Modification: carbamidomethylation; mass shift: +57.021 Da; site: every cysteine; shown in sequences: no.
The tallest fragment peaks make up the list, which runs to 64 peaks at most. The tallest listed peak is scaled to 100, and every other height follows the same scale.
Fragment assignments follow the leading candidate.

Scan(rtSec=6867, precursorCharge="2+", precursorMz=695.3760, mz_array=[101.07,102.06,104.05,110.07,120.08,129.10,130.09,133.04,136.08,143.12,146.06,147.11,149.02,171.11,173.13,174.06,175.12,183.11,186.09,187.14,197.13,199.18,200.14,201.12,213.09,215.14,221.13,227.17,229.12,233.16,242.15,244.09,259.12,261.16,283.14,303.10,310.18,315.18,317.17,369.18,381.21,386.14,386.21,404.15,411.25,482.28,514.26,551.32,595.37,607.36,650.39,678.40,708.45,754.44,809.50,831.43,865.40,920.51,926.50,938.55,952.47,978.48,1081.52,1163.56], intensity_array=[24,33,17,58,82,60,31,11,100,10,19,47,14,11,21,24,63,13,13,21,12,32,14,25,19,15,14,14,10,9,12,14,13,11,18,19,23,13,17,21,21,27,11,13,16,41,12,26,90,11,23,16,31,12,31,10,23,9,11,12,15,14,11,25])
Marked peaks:
immonium Q 101.07
immonium M 104.05
immonium F 120.08
y1 175.12
a2 199.18
b2 227.17
y3-NH3 369.18
y3 386.21
y7 865.40
y8 978.48
y10 1163.56
Proposed peptides: {"LIGQISNMFPNR": "fairly high, 90%"}
Error: +10.1 ppm
Share of listed intensity explained: 22%
Cleavages seen: 5 of 11
Source protein: HEAT repeat protein (G4LVD2)
Taxon: Schistosoma mansoni
Order taken from the database: G3-Q4, S6-F9, P10-N11

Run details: The sample was obtained from Schistosoma mansoni. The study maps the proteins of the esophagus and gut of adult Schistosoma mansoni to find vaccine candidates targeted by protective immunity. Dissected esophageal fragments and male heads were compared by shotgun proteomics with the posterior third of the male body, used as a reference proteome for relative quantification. The sample: material: male head; time: adult, 45 days after mouse infection; sex: male. The protease used was trypsin.